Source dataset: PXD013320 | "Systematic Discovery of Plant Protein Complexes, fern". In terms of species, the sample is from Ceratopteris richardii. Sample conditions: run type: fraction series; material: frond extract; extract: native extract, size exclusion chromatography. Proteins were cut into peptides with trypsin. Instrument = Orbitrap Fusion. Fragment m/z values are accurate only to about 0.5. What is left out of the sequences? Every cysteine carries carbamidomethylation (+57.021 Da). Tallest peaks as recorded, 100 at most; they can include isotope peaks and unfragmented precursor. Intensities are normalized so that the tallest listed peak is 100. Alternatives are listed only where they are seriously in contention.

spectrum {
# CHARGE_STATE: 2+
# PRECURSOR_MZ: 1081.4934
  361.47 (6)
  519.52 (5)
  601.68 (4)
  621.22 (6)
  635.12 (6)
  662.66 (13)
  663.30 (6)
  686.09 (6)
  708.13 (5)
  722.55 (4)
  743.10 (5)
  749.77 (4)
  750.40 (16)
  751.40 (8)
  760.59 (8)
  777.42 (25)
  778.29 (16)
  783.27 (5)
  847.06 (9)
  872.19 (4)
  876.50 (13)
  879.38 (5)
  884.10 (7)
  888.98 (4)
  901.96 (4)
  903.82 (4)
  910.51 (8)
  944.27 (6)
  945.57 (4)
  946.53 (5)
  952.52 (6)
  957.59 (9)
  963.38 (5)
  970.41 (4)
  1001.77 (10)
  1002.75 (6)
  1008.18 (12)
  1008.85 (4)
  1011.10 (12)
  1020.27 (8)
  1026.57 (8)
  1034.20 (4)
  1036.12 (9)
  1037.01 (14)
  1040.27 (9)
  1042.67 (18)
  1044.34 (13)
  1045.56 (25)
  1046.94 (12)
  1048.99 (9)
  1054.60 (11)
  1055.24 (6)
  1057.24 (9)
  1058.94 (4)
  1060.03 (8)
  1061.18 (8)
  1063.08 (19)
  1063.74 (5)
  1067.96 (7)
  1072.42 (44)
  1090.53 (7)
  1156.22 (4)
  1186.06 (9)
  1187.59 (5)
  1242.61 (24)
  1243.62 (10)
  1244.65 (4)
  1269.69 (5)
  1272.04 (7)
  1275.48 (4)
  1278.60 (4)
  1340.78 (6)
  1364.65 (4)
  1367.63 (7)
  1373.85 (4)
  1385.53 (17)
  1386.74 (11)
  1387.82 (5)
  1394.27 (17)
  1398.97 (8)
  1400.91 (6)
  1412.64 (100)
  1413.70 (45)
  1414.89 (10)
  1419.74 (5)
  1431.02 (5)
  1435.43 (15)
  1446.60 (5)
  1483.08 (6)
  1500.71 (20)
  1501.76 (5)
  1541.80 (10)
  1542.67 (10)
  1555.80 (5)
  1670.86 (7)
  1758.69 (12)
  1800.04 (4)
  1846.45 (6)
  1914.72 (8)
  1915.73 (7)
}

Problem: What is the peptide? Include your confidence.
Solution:
1) ADAFSEEPQDPVVDSPTETK (99%)

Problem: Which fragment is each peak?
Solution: 621.22 b_6, 750.40 b_7, 751.40 b_7 M+1, 777.42 y_7, 876.50 y_8, 957.59 b_9-H2O or y_9-H2O, 1037.01 y_19-H2O 2+, 1054.60 y_10-H2O, 1090.53 b_10, 1269.69 b_12-NH3, 1367.63 b_13-H2O, 1385.53 b_13, 1412.64 y_13, 1413.70 y_13 M+1, 1500.71 b_14, 1501.76 b_14 M+1, 1541.80 y_14, 1542.67 y_14 M+1, 1670.86 y_15, 1914.72 b_18, 1915.73 b_18 M+1

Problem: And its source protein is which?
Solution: Sugar phosphate transporter domain-containing protein (KP509_04G067800, A0A8T2V1D0), residues 100 to 119.

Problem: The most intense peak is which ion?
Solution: The ion observed at m/z 1412.64 is y_13. It represents the last 13 residues (PQDPVVDSPTETK), charge 1+.